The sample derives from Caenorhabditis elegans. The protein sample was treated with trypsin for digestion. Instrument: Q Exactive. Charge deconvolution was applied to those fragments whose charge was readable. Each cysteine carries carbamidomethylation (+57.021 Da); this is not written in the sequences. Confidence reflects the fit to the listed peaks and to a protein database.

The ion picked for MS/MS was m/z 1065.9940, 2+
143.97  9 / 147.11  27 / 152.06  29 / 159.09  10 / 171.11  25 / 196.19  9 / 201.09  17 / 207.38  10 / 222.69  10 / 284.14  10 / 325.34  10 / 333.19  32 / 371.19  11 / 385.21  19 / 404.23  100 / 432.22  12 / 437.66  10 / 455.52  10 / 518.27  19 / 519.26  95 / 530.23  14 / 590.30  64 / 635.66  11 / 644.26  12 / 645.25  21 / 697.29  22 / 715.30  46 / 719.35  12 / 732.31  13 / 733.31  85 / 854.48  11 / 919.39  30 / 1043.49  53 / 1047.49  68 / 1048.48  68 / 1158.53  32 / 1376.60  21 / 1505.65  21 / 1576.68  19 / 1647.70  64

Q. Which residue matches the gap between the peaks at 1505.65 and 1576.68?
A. The gap comes to 71.03. The residue that fits is alanine (A), residue mass 71.04.

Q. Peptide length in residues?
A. 19 residues in total.

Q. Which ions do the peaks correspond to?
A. 432.22 (y3), 1043.49 (y8), 1158.53 (y9), 1376.60 (y11), 1505.65 (y12), 1576.68 (y13), 1647.70 (y14), 171.11 (b2), 371.19 (b4), 385.21 (int. AEIA)

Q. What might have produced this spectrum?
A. AVAEIAAESMN[+0.9840]GYLMFEQR
Confidence: confident

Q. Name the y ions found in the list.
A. y3, y8, y9, y11, y12, y13 and y14.

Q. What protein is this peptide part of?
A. RRM domain-containing protein (nifk-1, Q22135), residues 84 to 102.

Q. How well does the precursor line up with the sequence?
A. Calculated m/z: 1065.9954; error: -1.3 ppm.

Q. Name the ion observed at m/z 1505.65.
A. The peak at m/z 1505.65 is the ion y12, which here means the last 12 residues (ESMNGYLMFEQR), charge 1+.